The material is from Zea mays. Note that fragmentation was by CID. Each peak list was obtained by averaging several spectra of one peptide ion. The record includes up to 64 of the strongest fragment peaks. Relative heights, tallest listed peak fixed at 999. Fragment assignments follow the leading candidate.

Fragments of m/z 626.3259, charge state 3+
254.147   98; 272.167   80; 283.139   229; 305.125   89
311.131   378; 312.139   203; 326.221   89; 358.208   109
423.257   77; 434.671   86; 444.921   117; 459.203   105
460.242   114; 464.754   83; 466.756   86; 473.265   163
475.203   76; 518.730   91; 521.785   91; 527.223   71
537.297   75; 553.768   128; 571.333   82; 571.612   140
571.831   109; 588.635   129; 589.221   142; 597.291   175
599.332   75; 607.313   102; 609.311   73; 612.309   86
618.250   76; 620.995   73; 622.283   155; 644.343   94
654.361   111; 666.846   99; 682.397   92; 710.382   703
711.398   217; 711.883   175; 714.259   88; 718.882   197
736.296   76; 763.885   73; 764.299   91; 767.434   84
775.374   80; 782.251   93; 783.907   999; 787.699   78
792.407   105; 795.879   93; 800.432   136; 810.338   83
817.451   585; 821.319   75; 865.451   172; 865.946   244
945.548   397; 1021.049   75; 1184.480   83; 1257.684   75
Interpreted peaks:
| m/z | ion |
|---|---|
| 272.17 | y2 |
| 283.14 | a2 |
| 311.13 | b2 |
| 358.21 | int(PIF) |
| 460.24 | y4 |
| 464.75 | y8-17^2 |
| 473.27 | y8^2 |
| 571.33 | y10^2 |
| 571.83 | y10^2 iso1 |
| 589.22 | int(YFYD) |
| 607.31 | y5 |
| 710.38 | y12^2 |
| 736.30 | b5 |
| 775.37 | y13-17^2 |
| 783.91 | y13^2 |
| 800.43 | y7-17 |
| 817.45 | y7 |
| 865.45 | y14^2 |
| 865.95 | y14^2 iso1 |
| 945.55 | y8 |
Top hit: FYFYDPVKPIFTSPR - almost certain
Molecular formula: C94H129N19O22; Calculated mass: 1875.9560 Da; Stretches of unproven order: Y4-D5, P6-V7, P9-I10, T12-S13, P14-R15